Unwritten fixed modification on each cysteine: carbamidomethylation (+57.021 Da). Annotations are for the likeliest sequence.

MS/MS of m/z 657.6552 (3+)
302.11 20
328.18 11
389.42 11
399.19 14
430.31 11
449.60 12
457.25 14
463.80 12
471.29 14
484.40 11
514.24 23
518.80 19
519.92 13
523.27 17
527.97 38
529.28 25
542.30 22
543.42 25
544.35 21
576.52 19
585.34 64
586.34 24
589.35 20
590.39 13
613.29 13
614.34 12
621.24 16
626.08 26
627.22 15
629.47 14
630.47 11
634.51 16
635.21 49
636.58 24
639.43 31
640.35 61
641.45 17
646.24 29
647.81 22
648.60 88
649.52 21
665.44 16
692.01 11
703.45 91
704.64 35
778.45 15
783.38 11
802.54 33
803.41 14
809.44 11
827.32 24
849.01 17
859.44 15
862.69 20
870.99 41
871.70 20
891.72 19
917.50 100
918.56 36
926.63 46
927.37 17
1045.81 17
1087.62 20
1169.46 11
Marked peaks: 589.35: y5, 703.45: y6, 802.54: y7, 917.50: y8, 523.27: y9++, 870.99: y16++, 827.32: b8, 463.80: b9++, 527.97: b10++, 1169.46: b11, 585.34: b11++, 635.21: b12++, 692.01: b13++, 484.40: y4-H2O, 518.80: b10-H2O++, 704.64: y6 isotope, 803.41: y7 isotope, 918.56: y8 isotope
Assignment: VMTGHGEDVQDVNSLIEK, almost certain
Mods: none
Chemical formula: C82H135N23O31S
Calculated monoisotopic mass: 1969.9415 Da
Explained intensity: 40%
Bond coverage: 7 of 17
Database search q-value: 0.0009
Protein: Glyoxylase-like metal-dependent hydrolase (Beta-lactamase superfamily II) (HNR31_000099, A0A7V9Z3F3)
Residues: 228-245
Taxon: Thermaerobacillus caldiproteolyticus
Order not fixed by the main ion series: V1-M2, T3-D8, S14-K18

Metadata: Species of origin: Thermaerobacillus caldiproteolyticus. Conditions of this sample: strain: 1A02591; material: culture supernatant (secretome); medium: casein medium (0.3% casein, 0.2% yeast extract, artificial seawater, pH 7.5); time: 12 h growth at 55°C; extract: TCA/acetone precipitated proteins, trypsin digest; genome: JAEILW000000000. Digest: trypsin. Instrument: LTQ Orbitrap Elite, CID. Fragment tolerance: 0.5 m/z.